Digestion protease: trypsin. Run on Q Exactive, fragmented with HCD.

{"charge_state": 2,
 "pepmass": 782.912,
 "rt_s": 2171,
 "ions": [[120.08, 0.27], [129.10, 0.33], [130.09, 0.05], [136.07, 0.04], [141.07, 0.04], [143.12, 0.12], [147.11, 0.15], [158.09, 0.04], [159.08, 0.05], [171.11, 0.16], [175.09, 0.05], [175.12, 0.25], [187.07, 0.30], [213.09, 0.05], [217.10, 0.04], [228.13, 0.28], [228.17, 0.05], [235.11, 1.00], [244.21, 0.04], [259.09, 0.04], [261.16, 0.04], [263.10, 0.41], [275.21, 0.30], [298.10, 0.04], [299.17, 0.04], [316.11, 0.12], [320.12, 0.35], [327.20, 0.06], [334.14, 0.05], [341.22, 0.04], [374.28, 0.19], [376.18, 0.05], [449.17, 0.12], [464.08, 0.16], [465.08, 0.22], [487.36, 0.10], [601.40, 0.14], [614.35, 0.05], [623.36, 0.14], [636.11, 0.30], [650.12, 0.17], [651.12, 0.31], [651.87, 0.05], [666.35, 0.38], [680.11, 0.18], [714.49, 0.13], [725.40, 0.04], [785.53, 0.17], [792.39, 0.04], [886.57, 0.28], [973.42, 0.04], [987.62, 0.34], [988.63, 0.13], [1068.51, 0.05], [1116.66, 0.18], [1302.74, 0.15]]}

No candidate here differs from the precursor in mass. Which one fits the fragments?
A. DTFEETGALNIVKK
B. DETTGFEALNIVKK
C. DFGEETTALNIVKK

C
Matched b and y ions per candidate: 8 for A, 8 for B and 17 for C.

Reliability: secure
Labelled peaks: a2 235.11, b2 263.10, b3 320.12, y9 987.62, y1-H2O 129.10, y2 275.21, int(GE) 187.07, int(LN) 228.13, y8 886.57, F immonium 120.08, y3 374.28, y10 1116.66, y7 785.53, y1 147.11, y12 1302.74, y5 601.40, y11²⁺ 623.36, y6 714.49, b4 449.17, int(GEE) 316.11, y4 487.36, int(NIV) 327.20, y1-NH3 130.09, int(GE-CO) 159.08, y11-H2O²⁺ 614.35, y12²⁺ 651.87, int(VK) 228.17, int(FGE) 334.14, y13²⁺ 725.40, int(ALN) 299.17, int(LNI) 341.22, int(GEE-H2O) 298.10, int(EE) 259.09